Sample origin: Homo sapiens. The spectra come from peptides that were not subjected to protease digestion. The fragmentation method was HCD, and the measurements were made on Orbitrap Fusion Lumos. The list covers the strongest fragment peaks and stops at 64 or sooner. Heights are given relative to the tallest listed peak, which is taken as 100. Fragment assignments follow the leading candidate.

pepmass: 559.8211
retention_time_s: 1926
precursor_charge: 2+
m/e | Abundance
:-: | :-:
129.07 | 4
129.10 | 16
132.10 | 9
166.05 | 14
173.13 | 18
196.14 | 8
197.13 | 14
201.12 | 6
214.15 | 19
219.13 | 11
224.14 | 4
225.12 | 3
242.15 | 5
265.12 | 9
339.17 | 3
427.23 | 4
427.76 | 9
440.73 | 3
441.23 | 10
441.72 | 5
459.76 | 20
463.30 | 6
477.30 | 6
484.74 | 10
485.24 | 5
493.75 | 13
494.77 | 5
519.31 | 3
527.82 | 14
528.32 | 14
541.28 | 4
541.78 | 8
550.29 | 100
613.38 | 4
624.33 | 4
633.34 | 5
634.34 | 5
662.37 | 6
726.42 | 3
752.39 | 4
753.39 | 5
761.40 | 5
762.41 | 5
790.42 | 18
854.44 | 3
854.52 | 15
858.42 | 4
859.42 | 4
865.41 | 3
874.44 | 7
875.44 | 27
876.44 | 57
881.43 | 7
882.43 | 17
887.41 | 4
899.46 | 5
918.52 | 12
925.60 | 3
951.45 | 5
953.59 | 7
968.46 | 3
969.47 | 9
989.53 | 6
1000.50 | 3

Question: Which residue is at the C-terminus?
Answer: Methionine [M].

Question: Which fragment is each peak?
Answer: y1 at 166.05; y2 at 265.12; y5 at 662.37; y6 at 790.42; y7 at 918.52; y7(2+) at 459.76; b2 at 201.12; b5 at 613.38; b7 at 854.52; b7(2+) at 427.76; b8 at 953.59; b8(2+) at 477.30; y6-64 at 726.42; a2 at 173.13; a8 at 925.60; precursor-64(2+) at 527.82; precursor-64(2+) iso1 at 528.32

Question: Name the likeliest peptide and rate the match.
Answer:
- SLKQRIQVM[+15.9949] - 99%

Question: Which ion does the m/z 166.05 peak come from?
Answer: mz=166.05; ion=y1; description=the last residue (M), charge 1+

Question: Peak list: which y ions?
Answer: y1, y2, y5, y6 and y7.